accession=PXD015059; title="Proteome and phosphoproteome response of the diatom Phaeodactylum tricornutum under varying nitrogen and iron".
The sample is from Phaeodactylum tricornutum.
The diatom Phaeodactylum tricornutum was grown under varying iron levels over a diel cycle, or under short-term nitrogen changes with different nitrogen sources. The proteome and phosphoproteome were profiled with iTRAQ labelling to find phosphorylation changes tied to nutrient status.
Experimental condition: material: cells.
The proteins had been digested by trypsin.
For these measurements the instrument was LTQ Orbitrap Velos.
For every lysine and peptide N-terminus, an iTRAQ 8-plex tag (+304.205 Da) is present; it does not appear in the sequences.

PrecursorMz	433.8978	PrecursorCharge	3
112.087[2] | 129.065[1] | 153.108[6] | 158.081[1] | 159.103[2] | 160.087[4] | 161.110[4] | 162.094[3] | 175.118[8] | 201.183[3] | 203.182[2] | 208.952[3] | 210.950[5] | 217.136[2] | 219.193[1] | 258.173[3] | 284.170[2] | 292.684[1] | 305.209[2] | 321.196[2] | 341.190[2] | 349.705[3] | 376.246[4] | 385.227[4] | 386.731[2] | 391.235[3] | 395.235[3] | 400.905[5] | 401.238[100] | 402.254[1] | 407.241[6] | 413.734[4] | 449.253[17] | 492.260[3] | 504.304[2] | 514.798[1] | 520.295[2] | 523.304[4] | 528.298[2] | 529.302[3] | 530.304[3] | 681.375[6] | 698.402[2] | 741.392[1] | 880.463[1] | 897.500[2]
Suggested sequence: AGAGGS(ph)LARR 99%
Modified residues: phosphorylation on S6 | Calculated monoisotopic mass: 1298.6763 Da | Precursor mass error: -3.6 ppm | Share of listed intensity explained: 57% | Backbone bonds with an ion: 5 of 9 | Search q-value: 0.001 | Protein: Uncharacterized protein (PHATRDRAFT_31811, B7FPE7) | Residues: 275-284 | Organism: Phaeodactylum tricornutum
Explained peaks: Imm-R-17 112.09; internal GA 129.07; y1 175.12; y4^2+ 258.17; y5-98^2+ 292.68; cleaved tag 305.21; y6-98^2+ 321.20; y7-98^2+ 349.71; b1 376.25; y3-17 385.23; p-98^3+ 401.24; y3 402.25; y9-98^2+ 413.73; b3 504.30; y7-98 698.40